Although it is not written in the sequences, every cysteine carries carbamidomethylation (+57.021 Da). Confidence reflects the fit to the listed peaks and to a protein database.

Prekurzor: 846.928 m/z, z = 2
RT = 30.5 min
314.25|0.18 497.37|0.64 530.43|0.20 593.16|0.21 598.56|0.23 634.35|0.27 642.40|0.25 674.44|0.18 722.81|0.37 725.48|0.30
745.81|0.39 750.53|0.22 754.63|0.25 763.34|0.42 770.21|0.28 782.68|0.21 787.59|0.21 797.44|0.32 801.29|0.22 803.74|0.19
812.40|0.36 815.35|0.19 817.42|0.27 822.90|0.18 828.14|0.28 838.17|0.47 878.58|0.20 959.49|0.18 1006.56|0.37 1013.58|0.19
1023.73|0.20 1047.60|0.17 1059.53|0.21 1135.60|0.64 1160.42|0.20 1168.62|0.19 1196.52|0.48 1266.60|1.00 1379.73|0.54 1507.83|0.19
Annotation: y4 = 497.37 | y5 +H = 634.35 | y6 +E = 763.34 | y7 +D = 878.58 | y8 +Q = 1006.56 | y9 +E = 1135.60 | y10 +M = 1266.60 | y11 +I = 1379.73 | y12 +Q = 1507.83 | y12++ = 754.63 | b3 +GKQ = 314.25 | b7 = 815.35 | b9 +DE = 1059.53 | b10 +H = 1196.52 | b12++ +PR = 725.48 | b7-H2O = 797.44 | a10 = 1168.62 | a5 or b9++ = 530.43 | prec-H2O++ = 838.17
Best match: GKQIMEQDEHPRPK
Confidence: confident, 99%
Chemical formula: C71H117N23O23S
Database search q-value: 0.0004
Protein: 3-ketoacyl-CoA thiolase, mitochondrial (ACAA2, A0A6J0VCB2)
Protein's organism: Pogona vitticeps
Measured neutral mass: 1691.841 Da

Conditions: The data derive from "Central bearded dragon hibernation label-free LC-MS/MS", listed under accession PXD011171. Sample species: Pogona vitticeps. Enzyme used for proteolysis: trypsin. The instrument was Orbitrap Fusion Lumos. Fragment m/z values are accurate only to about 0.5.